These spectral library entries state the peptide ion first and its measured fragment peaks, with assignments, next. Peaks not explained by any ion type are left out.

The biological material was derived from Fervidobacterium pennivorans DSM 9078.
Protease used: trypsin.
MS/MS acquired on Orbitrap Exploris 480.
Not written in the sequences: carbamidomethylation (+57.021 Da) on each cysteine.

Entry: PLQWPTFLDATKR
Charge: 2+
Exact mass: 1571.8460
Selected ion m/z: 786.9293
MZ, Abundance, label
120.0807, 69, immonium F
159.0913, 33, immonium W
171.1126, 38, int. PT-CO
175.1188, 87, y1
183.1491, 200, a2
199.1073, 25, int. PT
211.1440, 163, b2
242.1504, 46, int. LQ
287.1496, 83, int. QW-CO
311.2080, 33, a3
315.1431, 34, int. QW
321.1915, 20, b3-H2O
339.2025, 512, b3
475.2983, 108, y4
497.2870, 60, a4
524.7930, 51, y9++
525.2842, 98, b4
590.3263, 32, y5
609.3162, 15, y10-NH3++
617.8333, 25, y10++
672.8566, 28, y11-H2O++
673.3528, 44, y11-NH3++
703.4094, 30, y6
778.4194, 14, parent-NH3++
850.4780, 50, y7
951.5256, 76, y8
1030.5674, 37, y9-H2O
1031.5594, 53, y9-NH3
1048.5779, 1000, y9
1216.6394, 20, y10-H2O
1217.6366, 22, y10-NH3
1234.6572, 301, y10
1345.6935, 44, y11-NH3
1362.7147, 73, y11
1475.7958, 16, y12
Probability: 99%

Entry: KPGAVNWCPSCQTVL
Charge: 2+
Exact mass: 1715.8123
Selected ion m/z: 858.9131
MZ, Abundance, label
133.0426, 219, immonium C(cam)
226.1551, 104, b2
231.1705, 126, y2
453.2837, 156, b5
473.1810, 204, int. PSCQ
734.8275, 185, b13-H2O++
743.8299, 110, b13++
753.4050, 236, b7
896.4112, 124, b8-NH3
913.4328, 1000, b8
1097.5203, 310, b10
1257.5540, 294, b11
1385.6208, 109, b12
Probability: 99%

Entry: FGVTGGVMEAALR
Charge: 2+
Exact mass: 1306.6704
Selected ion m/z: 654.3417
MZ, Abundance, label
120.0806, 369, immonium F
129.1019, 198, int. GV-CO
157.0967, 91, int. GV
159.0763, 42, int. TG
173.1281, 50, int. VT-CO
175.1185, 142, y1
177.1019, 70, a2
183.1117, 44, int. VT-H2O
201.1229, 164, int. VT
205.0973, 534, b2
214.1180, 43, int. GGV
216.0979, 54, int. TGG
240.1338, 50, int. GVT-H2O
258.1441, 86, int. GVT
304.1642, 101, b3
315.1651, 61, int. GVTG
359.2428, 41, y3
387.2028, 41, b4-H2O
405.2141, 60, b4
430.2756, 128, y4
559.3204, 125, y5
645.3381, 26, parent-H2O++
690.3587, 385, y6
789.4270, 109, y7
846.4487, 335, y8
903.4699, 813, y9
986.5039, 26, y10-H2O
1004.5170, 1000, y10
1103.5817, 57, y11
1160.6077, 112, y12
Probability: 99%

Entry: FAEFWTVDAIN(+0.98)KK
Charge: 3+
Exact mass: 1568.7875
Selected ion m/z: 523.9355
MZ, Abundance, label
120.0806, 1000, immonium F
129.1020, 168, y1-H2O
130.0842, 34, y1-NH3
147.1124, 80, y1
159.0912, 222, immonium W
173.0914, 27, int. AE-CO
173.1277, 54, int. TV-CO
187.1075, 44, y3-NH3++
191.1175, 248, a2
201.0869, 68, int. AE
201.1236, 21, int. TV
215.1001, 31, int. VD
219.1124, 157, b2
244.1283, 123, int. N(+0.98)K
249.1235, 89, int. EF-CO
257.1974, 28, y2-H2O
275.2071, 222, y2
277.1182, 28, int. EF
286.1399, 23, int. VDA
288.1342, 26, int. WT
306.1593, 49, int. FW-CO
334.1541, 44, int. FW
348.1544, 113, b3
372.2238, 29, y3-H2O
387.1876, 24, int. TVDA
390.2343, 149, y3
467.2269, 22, a4
495.2257, 40, b4
503.3210, 51, y4
574.3567, 65, y5
671.3730, 27, y6-H2O
681.2988, 21, b5
689.3824, 193, y6
764.3383, 26, b6-H2O
788.4536, 89, y7
889.4970, 141, y8
1075.5747, 49, y9
Probability: 98%

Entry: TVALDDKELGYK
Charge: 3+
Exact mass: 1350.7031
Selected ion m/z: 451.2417
MZ, Abundance, label
129.1020, 549, y1-H2O
130.0861, 271, y1-NH3
136.0756, 559, immonium Y
147.1128, 430, y1
173.1284, 1000, a2
183.1128, 156, b2-H2O
201.1239, 133, b2
367.1972, 54, y3
426.7245, 96, y7++
480.2813, 67, y4
484.2392, 73, y8++
540.7828, 117, y9++
576.3018, 183, y10++
609.3196, 70, y5
737.4190, 75, y6
852.4384, 105, y7
967.4704, 302, y8
Probability: 99%